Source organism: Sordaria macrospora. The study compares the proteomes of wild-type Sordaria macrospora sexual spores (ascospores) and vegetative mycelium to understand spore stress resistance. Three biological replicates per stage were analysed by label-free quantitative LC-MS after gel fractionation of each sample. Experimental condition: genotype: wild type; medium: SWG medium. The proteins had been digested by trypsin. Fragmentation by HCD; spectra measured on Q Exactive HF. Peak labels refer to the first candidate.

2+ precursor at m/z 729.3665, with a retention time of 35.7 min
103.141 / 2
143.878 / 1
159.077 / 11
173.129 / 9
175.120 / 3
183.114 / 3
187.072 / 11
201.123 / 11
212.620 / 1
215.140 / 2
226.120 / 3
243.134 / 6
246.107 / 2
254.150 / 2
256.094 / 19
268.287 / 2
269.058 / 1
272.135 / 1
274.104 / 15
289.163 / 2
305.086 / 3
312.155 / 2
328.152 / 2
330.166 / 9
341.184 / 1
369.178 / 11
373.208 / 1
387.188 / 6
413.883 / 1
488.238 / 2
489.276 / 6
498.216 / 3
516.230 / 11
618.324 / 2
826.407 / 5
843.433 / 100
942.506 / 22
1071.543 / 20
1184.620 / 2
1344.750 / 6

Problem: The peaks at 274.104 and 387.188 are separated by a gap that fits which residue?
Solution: The spacing comes out at 113.084. That corresponds to leucine or isoleucine (L/I), residue mass 113.084.

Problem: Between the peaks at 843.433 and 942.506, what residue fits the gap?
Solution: The gap equals 99.073 and corresponds to valine (V), which has a residue mass of 99.068.

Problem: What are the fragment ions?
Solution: 175.120 -> y1, 289.163 -> y2, 489.276 -> y4, 618.324 -> y5, 843.433 -> y7, 942.506 -> y8, 1071.543 -> y9, 1184.620 -> y10, 187.072 -> b2, 274.104 -> b3, 387.188 -> b4, 516.230 -> b5, 272.135 -> y2-NH3, 826.407 -> y7-NH3, 256.094 -> b3-H2O, 369.178 -> b4-H2O, 498.216 -> b5-H2O, 159.077 -> a2, 246.107 -> a3, 488.238 -> a5, 173.129 -> SL-CO internal, 183.114 -> SL-H2O internal, 201.123 -> SL internal, 215.140 -> LE-CO internal, 226.120 -> PQ internal, 243.134 -> LE internal, 312.155 -> SLE-H2O internal, 330.166 -> SLE internal

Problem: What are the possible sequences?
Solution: {"DASLEVPQESLNR": "99%"}

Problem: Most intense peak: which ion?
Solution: At m/z 843.433: y7, corresponding to the last 7 residues (PQESLNR), charge 1+.

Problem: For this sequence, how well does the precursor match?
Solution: The deviation from the calculated m/z of 729.3652 is +1.8 ppm.

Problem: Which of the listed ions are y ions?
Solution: y1, y2, y4, y5, y7, y8, y9 and y10.